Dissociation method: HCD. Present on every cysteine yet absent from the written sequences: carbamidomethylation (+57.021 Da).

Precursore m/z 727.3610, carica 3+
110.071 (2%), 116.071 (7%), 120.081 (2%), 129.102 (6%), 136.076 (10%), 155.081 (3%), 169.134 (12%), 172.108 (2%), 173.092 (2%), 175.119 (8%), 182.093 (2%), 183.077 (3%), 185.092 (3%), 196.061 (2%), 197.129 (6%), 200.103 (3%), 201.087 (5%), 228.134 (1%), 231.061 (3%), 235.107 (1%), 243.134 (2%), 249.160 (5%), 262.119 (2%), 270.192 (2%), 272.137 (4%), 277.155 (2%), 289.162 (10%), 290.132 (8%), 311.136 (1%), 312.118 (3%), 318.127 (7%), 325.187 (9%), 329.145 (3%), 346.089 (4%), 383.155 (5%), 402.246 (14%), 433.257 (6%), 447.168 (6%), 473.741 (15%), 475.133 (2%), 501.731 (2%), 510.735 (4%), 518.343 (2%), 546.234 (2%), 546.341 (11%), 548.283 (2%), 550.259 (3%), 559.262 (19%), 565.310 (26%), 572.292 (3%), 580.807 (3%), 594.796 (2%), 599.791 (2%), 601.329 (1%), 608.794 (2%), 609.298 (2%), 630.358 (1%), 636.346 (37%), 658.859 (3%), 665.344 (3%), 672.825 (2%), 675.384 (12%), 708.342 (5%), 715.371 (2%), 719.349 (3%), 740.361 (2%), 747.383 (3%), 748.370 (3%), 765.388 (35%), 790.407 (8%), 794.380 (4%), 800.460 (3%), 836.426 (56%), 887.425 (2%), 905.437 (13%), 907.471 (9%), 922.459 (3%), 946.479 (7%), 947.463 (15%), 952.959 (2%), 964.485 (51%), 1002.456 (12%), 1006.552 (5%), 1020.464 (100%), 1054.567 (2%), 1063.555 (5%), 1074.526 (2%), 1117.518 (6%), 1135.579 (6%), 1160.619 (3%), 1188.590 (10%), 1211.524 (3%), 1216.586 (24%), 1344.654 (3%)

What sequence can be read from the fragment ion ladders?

The precursor is at m/z 727.3610, its charge is 3+, and its neutral mass is 2179.061 Da.

y ladder, starting at 19.018 for water plus a proton, read from the C-terminus:
y1 175.119: +156.101 = R
y2 289.162: +114.043 = N
y3 402.246: +113.084 = L/I
y4 565.310: +163.064 = Y
y5 636.346: +71.036 = A
y6 765.388: +129.042 = E
y7 836.426: +71.038 = A
y8 964.485: +128.059 = Q
y9 1063.555: +99.070 = V
Interval from the last y ion to the full peptide (MH+): 1116.51 = an unassigned stretch

Beginning at a proton (1.007), read the b ions from the N-terminus:
b2 270.192: +269.185 = a gap that may be L/I + R (this step gives no order)
b3 433.257: +163.065 = Y
b4 546.341: +113.084 = L/I
b5 675.384: +129.043 = E
b6 790.407: +115.023 = D
b7 905.437: +115.030 = D
b8 1020.464: +115.027 = D
b9 1117.518: +97.054 = P
b10 1216.586: +99.068 = V
b11 1344.654: +128.068 = Q

These singly charged ions give only part of the sequence: (269.185 Da)YLEDDDPVQAEAYLNR. Any L could be I.

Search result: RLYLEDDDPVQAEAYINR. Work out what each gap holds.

269.185: RL, 269.185 by calculation
The whole peptide comes to 2179.055 Da, against 2179.061 measured.

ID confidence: confident, 99%
Peak labels: 136.076 [Y immonium], 169.134 [int. PV-CO], 172.108 [int. QA-CO], 173.092 [int. AE-CO], 175.119 [y1], 183.077 [int. AE-H2O], 197.129 [int. PV], 200.103 [int. QA], 201.087 [int. AE], 228.134 [int. VQ], 231.061 [int. DD], 235.107 [int. AY], 243.134 [int. LE], 249.160 [int. LY-CO], 270.192 [b2], 272.137 [y2-NH3], 277.155 [int. LY], 289.162 [y2], 311.136 [int. QAE-H2O], 325.187 [int. PVQ], 329.145 [int. QAE], 346.089 [int. DDD], 402.246 [y3], 433.257 [b3], 473.741 [y8-H2O(2+)], 475.133 [int. EDDD], 501.731 [b8-H2O(2+)], 510.735 [b8(2+)], 518.343 [a4], 546.341 [b4], 548.283 [y4-NH3], 550.259 [b9-H2O(2+)], 559.262 [b9(2+)], 565.310 [y4], 572.292 [y10-NH3(2+)], 580.807 [y10(2+)], 599.791 [b10-H2O(2+)], 608.794 [b10(2+)], 609.298 [b10(2+)+i], 636.346 [y5], 672.825 [b11(2+)], 675.384 [b5], 708.342 [b12(2+)], 747.383 [y6-H2O], 748.370 [y6-NH3], 765.388 [y6], 790.407 [b6], 836.426 [y7], 887.425 [b7-H2O], 905.437 [b7], 946.479 [y8-H2O], 947.463 [y8-NH3], 964.485 [y8], 1002.456 [b8-H2O], 1020.464 [b8], 1063.555 [y9], 1117.518 [b9], 1188.590 [a10], 1216.586 [b10], 1344.654 [b11]